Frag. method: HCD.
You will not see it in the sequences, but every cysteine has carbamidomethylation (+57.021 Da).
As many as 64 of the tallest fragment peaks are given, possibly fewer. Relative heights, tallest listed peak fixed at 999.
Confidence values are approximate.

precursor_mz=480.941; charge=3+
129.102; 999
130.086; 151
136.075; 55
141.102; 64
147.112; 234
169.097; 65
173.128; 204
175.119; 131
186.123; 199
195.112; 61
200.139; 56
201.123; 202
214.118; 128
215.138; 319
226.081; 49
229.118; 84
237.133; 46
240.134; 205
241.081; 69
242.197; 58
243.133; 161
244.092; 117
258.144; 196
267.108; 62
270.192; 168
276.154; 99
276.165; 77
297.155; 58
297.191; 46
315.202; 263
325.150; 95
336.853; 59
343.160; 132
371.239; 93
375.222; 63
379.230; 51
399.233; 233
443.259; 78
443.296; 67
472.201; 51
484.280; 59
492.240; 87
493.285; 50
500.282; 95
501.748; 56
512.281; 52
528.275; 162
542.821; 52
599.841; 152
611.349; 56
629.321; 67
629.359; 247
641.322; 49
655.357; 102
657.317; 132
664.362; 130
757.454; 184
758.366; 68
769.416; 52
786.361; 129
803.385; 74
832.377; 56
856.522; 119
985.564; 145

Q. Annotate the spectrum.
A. 129.102: y1-H2O; 130.086: y1-NH3; 147.112: y1; 200.139: y2-H2O; 201.123: y2-NH3; 215.138: a2; 243.133: b2; 297.191: y3-H2O; 315.202: y3; 325.150: internal ENV-H2O; 343.160: internal ENV; 379.230: y7 2+; 443.259: internal KGEK; 443.296: y4; 472.201: internal ENVE; 484.280: y9-H2O 2+; 493.285: y9 2+; 542.821: y10 2+; 599.841: y11 2+; 611.349: y6-H2O; 629.359: y6; 655.357: y12-H2O 2+; 664.362: y12 2+; 757.454: y7; 856.522: y8; 985.564: y9

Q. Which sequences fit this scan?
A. LENVEVKGEKPAK
Certainty: almost certain

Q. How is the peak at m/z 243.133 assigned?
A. That peak, m/z 243.133, is b2: the first 2 residues (LE), charge 1+.

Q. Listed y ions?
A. y1, y3, y4, y6, y7, y8, y9, y10, y11 and y12.

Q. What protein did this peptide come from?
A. Peptidyl-prolyl cis-trans isomerase D (PPID, Q08752), residues 162 to 174.

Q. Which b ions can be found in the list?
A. b2.